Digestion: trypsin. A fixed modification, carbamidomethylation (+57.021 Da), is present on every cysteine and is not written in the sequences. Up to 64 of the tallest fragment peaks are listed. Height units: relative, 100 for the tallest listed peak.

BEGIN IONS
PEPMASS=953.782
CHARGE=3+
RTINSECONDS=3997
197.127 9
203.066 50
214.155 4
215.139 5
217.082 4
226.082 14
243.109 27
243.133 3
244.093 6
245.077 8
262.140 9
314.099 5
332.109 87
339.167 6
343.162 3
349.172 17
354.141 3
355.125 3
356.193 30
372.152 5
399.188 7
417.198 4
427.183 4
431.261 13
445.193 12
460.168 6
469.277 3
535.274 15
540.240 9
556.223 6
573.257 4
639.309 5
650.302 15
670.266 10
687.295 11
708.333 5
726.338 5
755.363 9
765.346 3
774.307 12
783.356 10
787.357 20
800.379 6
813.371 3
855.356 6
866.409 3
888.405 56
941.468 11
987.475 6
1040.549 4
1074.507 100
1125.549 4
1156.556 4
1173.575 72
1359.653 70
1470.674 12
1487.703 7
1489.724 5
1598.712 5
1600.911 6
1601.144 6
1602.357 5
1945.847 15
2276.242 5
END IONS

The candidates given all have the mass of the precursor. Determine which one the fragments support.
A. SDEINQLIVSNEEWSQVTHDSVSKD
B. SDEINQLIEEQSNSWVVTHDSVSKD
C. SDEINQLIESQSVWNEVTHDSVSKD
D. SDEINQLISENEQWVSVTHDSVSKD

Final answer: D, SDEINQLISENEQWVSVTHDSVSKD. Matched b and y ions stand at 12 for A, 13 for B, 12 for C and 16 for D.

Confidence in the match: confident, 98%
Annotation: 203.07 b2 | 215.14 int. EI-CO | 217.08 int. SE | 226.08 int. EN-H2O | 243.11 int. NQ | 243.13 int. EI | 244.09 int. EN | 245.08 int. DE | 262.14 y2 | 314.10 b3-H2O | 332.11 b3 | 349.17 y3 | 354.14 int. THD | 356.19 int. INQ | 372.15 int. NEQ | 417.20 a4 | 427.18 b4-H2O | 445.19 b4 | 460.17 int. SENE | 469.28 int. INQL | 535.27 y5 | 650.30 y6 | 670.27 b6-NH3 | 687.30 b6 | 783.36 b7-NH3 | 787.36 y7 | 800.38 b7 | 888.41 y8 | 987.48 y9 | 1074.51 y10 | 1156.56 y11-NH3 | 1173.58 y11 | 1359.65 y12 | 1470.67 y13-NH3 | 1487.70 y13